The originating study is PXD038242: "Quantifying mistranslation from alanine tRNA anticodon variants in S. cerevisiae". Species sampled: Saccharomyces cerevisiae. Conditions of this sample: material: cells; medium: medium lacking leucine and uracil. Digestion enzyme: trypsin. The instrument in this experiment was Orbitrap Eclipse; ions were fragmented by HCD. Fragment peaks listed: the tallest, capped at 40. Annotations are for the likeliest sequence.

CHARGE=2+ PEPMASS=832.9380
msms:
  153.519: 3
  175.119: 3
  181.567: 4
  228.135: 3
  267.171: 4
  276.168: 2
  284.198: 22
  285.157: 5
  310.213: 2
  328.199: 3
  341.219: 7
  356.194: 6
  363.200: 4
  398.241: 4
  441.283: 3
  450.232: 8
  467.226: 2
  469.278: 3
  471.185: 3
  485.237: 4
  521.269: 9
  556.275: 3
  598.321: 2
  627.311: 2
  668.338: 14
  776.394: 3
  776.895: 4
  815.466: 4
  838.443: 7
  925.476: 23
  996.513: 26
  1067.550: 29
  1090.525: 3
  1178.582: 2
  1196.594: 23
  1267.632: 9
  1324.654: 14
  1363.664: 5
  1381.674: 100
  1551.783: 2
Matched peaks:
- 175.12: y1 +R
- 276.17: y2 +T
- 363.20: y3 +S
- 450.23: y4 +S
- 521.27: y5 +A
- 668.34: y6 +F
- 838.44: y7 +K[+42.0106]
- 925.48: y8 +S
- 996.51: y9 +A
- 1067.55: y10 +A
- 1196.59: y11 +E
- 1267.63: y12 +A
- 1324.65: y13 +G
- 1381.67: y14 +G
- 1551.78: y15 +K[+42.0106]
- 776.39: y15(2+)
- 284.20: b2 +IK[+42.0106]
- 341.22: b3 +G
- 398.24: b4 +G
- 469.28: b5 +A
- 598.32: b6 +E
- 1178.58: y11-H2O
- 1363.66: y14-H2O
- 267.17: b2-NH3
- 441.28: a5
- 228.14: internal K[+42.0106]G
- 285.16: internal K[+42.0106]GG
- 356.19: internal K[+42.0106]GGA
- 776.90: y15(2+)+i
Shortlist:
#1 IK[+42.0106]GGAEAASK[+42.0106]FASSTR: 0.90
Chemical formula: C71H117N21O25
Calculated monoisotopic mass: 1663.8529 Da
Share of listed intensity explained: 92%
Backbone bonds with an ion: 15 of 15
Organism: Saccharomyces cerevisiae
Precursor neutral mass: 1663.861 Da